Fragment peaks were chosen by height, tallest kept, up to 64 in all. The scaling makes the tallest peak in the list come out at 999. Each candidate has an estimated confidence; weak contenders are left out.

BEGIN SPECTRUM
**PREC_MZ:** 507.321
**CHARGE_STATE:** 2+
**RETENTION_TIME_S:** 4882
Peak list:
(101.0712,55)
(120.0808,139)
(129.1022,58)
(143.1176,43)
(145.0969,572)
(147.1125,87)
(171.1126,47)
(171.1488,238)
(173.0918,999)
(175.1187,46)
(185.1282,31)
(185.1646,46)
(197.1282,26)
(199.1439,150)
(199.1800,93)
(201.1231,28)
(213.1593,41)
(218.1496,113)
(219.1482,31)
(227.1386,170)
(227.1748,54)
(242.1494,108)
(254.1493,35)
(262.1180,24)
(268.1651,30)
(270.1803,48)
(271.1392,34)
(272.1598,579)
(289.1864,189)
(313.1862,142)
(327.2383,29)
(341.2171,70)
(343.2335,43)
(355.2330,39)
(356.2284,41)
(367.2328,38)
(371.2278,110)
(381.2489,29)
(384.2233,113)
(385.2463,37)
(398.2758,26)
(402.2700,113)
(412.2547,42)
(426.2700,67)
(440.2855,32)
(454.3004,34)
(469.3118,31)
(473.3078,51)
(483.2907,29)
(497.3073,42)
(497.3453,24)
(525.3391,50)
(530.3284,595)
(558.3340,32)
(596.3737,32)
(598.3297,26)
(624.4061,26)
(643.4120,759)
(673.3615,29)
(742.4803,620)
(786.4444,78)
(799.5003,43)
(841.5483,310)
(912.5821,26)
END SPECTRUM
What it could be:
  TAVVLGALAAK (confidence 99%)
Modified residues: none; Theoretical neutral mass: 1012.6281 Da; Matched intensity: 80%; Backbone bonds with an ion: 10 of 10; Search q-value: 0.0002; Observed mass: 1012.627 Da; Order taken from the database: none
Peak labels:
mz,ion
129.1022,y1-H2O
143.1176,internal AV-CO
145.0969,a2
147.1125,y1
171.1126,internal AV
171.1488,internal VV-CO
173.0918,b2
185.1282,internal AL
185.1646,internal VL-CO
199.1439,internal VV
201.1231,y2-NH3
213.1593,internal VL
218.1496,y2
242.1494,internal LGA
254.1493,b3-H2O
270.1803,internal AVV
272.1598,b3
289.1864,y3
313.1862,internal GALA
341.2171,internal VLGA
343.2335,a4
355.2330,internal LGAL
371.2278,b4
385.2463,y4-NH3
402.2700,y4
473.3078,y5
530.3284,y6
643.4120,y7
742.4803,y8
841.5483,y9
912.5821,y10

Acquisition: Enzymatic digestion was performed using trypsin. The instrument in this experiment was Q Exactive HF.